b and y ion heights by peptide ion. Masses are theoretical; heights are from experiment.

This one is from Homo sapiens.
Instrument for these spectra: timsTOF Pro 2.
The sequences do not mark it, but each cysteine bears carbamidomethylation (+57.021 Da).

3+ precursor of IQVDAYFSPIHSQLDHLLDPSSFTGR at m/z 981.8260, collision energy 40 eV
242.1499 : 42 b2+
341.2183 : 16 b3+
456.2453 : 43 b4+
527.2824 : 27 b5+
615.3173 : 39 y11++
690.3457 : 64 b6+
751.3734 : 100 y7+
836.9181 : 35 y15++
837.4141 : 13 b7+
866.4003 : 47 y8+
924.4462 : 22 b8+
926.4548 : 40 b16++
979.4843 : 8 y9+
982.9969 : 21 b17++
1010.5160 : 25 y18++
1039.5389 : 62 b18++
1054.0320 : 43 y19++
1092.5684 : 30 y10+
1097.0524 : 65 b19++
1127.5662 : 51 y20++
1209.0979 : 25 y21++
1229.6273 : 61 y11+
1302.1299 : 32 y23++
1351.6641 : 44 y24++

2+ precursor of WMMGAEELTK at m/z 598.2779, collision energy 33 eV
318.1271 : 43 b2+
361.2445 : 71 y3+
490.2871 : 100 y4+
619.3297 : 87 y5+
747.3883 : 91 y7+
878.4288 : 58 y8+
1009.4693 : 17 y9+

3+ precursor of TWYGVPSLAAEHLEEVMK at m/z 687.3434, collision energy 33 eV
278.1533 : 100 y2+
288.1343 : 57 b2+
506.2643 : 49 y4+
508.2191 : 39 b4+
543.2684 : 99 y9++
607.2875 : 32 b5+
635.3069 : 36 y5+
635.3290 : 85 y11++
727.3714 : 100 y13++
805.4163 : 71 y15++
885.4499 : 40 y7+
886.9480 : 84 y16++
1014.4924 : 57 y8+
1085.5295 : 30 y9+
1156.5667 : 42 y10+
1453.7356 : 45 y13+

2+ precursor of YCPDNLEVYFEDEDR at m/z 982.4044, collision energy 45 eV
324.1013 : 100 b2+
419.1885 : 65 y3+
534.2155 : 36 y4+
763.3079 : 27 b6+
810.3264 : 44 y6+
892.3505 : 10 b7+
973.3898 : 21 y7+
991.4189 : 10 b8+
1072.4581 : 39 y8+
1201.5007 : 40 y9+

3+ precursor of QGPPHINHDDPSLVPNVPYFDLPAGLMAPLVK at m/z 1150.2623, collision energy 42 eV
704.8339 : 99 b13++
754.3680 : 67 b14++
909.4501 : 63 b17++
971.5290 : 89 y18++
996.5911 : 62 y10+
1170.5558 : 100 b21++

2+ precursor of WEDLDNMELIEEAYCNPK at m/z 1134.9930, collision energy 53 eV
316.1292 : 69 b2+
431.1561 : 84 b3+
518.2391 : 72 y4+
544.2402 : 51 b4+
659.2672 : 78 b5+
681.3025 : 44 y5+
752.3396 : 54 y6+
773.3101 : 47 b6+
881.3822 : 84 y7+
1010.4247 : 93 y8+
1033.3932 : 100 b8+
1123.5088 : 53 y9+
1236.5929 : 63 y10+
1365.6355 : 49 y11+

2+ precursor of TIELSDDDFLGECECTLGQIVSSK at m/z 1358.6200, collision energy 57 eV
321.1768 : 65 y3+
344.1816 : 52 b3+
420.2453 : 100 y4+
533.3293 : 97 y5+
661.3879 : 12 y6+
718.4094 : 60 y7+
774.3516 : 43 b7+
831.4935 : 61 y8+
889.3785 : 38 b8+
932.5411 : 26 y9+
1036.4469 : 56 b9+
1092.5718 : 66 y10+
1149.5310 : 29 b10+
1221.6144 : 41 y11+
1335.5951 : 33 b12+
1381.6450 : 25 y12+
1567.7091 : 49 y14+

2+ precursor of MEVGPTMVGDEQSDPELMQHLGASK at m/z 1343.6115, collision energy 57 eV
475.2875 : 39 y5+
612.3464 : 100 y6+
740.4050 : 43 y7+
845.3896 : 56 b8+
1017.4380 : 38 b10+
1146.4806 : 55 b11+
1210.6249 : 46 y11+
1476.5981 : 14 b14+

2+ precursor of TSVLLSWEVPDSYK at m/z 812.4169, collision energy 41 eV
288.1554 : 100 b3+
401.2395 : 45 b4+
609.2878 : 39 y5+
708.3563 : 31 y6+
837.3989 : 30 y7+
1023.4782 : 49 y8+
1110.5103 : 67 y9+
1223.5942 : 37 y10+
1336.6783 : 38 y11+

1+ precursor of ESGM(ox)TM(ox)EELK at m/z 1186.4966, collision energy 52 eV
389.2395 : 100 y3+
518.2820 : 64 y4+
669.2219 : 42 b6+
798.2644 : 38 b7+
1040.3911 : 39 b9+
1057.4540 : 54 y9+

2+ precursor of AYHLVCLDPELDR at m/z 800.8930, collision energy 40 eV
372.1666 : 91 b3+
485.2507 : 95 b4+
584.3191 : 100 b5+
629.3253 : 19 y5+
744.3497 : 79 b6+
744.3522 : 98 y6+
857.4338 : 39 b7+
857.4363 : 64 y7+
1017.4670 : 21 y8+
1116.5354 : 35 y9+
1229.6195 : 92 y10+
1366.6783 : 45 y11+

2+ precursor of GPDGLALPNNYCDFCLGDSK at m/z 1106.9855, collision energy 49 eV
406.1932 : 62 y4+
624.3351 : 100 b7+
679.3079 : 30 y6+
721.3879 : 47 b8+
826.3763 : 53 y7+
1589.6359 : 17 y13+
1702.7200 : 11 y14+

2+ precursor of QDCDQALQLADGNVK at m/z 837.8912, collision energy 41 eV
404.1234 : 100 b3+
417.2456 : 59 y4+
519.1504 : 56 b4+
532.2725 : 86 y5+
716.3937 : 58 y7+
844.4523 : 47 y8+
957.5364 : 85 y9+
1028.5735 : 48 y10+
1072.4728 : 49 b9+
1143.5099 : 36 b10+

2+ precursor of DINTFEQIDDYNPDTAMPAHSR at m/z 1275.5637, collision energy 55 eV
444.2089 : 100 b4+
567.2997 : 80 y5+
698.3403 : 63 y6+
720.3199 : 99 b6+
769.3774 : 67 y7+
1082.5048 : 27 y10+